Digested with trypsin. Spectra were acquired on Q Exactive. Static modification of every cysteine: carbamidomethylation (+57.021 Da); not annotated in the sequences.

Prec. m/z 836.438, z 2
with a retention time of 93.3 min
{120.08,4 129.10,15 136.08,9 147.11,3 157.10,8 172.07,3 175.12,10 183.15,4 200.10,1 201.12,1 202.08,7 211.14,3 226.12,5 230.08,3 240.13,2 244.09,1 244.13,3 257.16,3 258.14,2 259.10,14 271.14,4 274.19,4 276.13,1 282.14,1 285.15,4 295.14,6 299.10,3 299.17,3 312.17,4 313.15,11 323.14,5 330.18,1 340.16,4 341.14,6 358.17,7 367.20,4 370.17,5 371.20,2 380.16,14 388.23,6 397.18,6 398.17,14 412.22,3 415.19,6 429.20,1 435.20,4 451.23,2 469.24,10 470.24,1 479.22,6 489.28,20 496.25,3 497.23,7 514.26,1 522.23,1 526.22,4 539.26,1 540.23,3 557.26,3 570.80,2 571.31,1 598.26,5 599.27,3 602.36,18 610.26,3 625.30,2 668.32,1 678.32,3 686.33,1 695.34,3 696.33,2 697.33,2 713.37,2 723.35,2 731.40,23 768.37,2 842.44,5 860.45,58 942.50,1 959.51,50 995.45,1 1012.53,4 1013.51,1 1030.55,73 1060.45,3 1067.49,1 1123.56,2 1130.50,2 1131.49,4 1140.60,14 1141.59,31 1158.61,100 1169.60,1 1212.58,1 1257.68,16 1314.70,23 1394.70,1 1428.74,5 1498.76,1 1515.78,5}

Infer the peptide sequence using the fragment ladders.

The precursor ion (m/z 836.438, charge 2+) has a neutral mass of 1670.861 Da.

For the y series, read from the C-terminus and start from water plus a proton (19.018):
y1 175.12: +156.10 = R
y2 274.19: +99.07 = V
y3 388.23: +114.04 = N
y4 489.28: +101.05 = T
y5 602.36: +113.08 = L/I
y6 731.40: +129.04 = E
y7 860.45: +129.05 = E
y8 959.51: +99.06 = V
y9 1030.55: +71.04 = A
y10 1158.61: +128.06 = Q
y11 1257.68: +99.07 = V
y12 1314.70: +57.02 = G
y13 1428.74: +114.04 = N
y14 1515.78: +87.04 = S
From the final y ion to the whole peptide (MH+): 156.09 = a mass that would fit R, or G + V

The b ions, taken from the N-terminus, build up from a proton (1.007):
b 157.10: +156.09 = a mass that would fit R, or G + V
b 244.13: +87.03 = S
b 358.17: +114.04 = N
b 415.19: +57.02 = G
b 514.26: +99.07 = V

That gives (156.09 Da)SNGVQAVEELTNVR; these steps do not settle the rest. L is written for L/I.

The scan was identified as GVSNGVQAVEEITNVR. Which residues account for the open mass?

156.09 Da is GV, whose residues add up to 156.090.
Peptide mass: 1670.859 Da (calculated).

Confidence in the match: very strong
Fragment annotation:
y1+ +R: 175.12
y2+ +V: 274.19
y3+ +N: 388.23
y4+ +T: 489.28
y5+ +I: 602.36
y6+ +E: 731.40
y7+ +E: 860.45
y8+ +V: 959.51
y9+ +A: 1030.55
y10+ +Q: 1158.61
y11+ +V: 1257.68
y12+ +G: 1314.70
y13+ +N: 1428.74
y14+ +S: 1515.78
b2+ +GV: 157.10
b3+ +S: 244.13
b4+ +N: 358.17
b5+ +G: 415.19
b6+ +V: 514.26
y2-NH3+: 257.16
y3-NH3+: 371.20
y7-H2O+: 842.44
y10-H2O+: 1140.60
y10-NH3+: 1141.59
y10-H2O++: 570.80
y14-NH3+: 1498.76
b3-H2O+: 226.12
b4-H2O+: 340.16
b4-NH3+: 341.14
b5-H2O+: 397.18
b5-NH3+: 398.17
b6-H2O+: 496.25
b6-NH3+: 497.23
b7-NH3+: 625.30
b8-H2O+: 695.34
b8-NH3+: 696.33
a2+: 129.10
a4+: 330.18
NG internal: 172.07
QA internal: 200.10
SN internal: 202.08
SNG internal: 259.10
NGV internal: 271.14
GVQ internal: 285.15
VQA internal: 299.17
AVEE internal: 429.20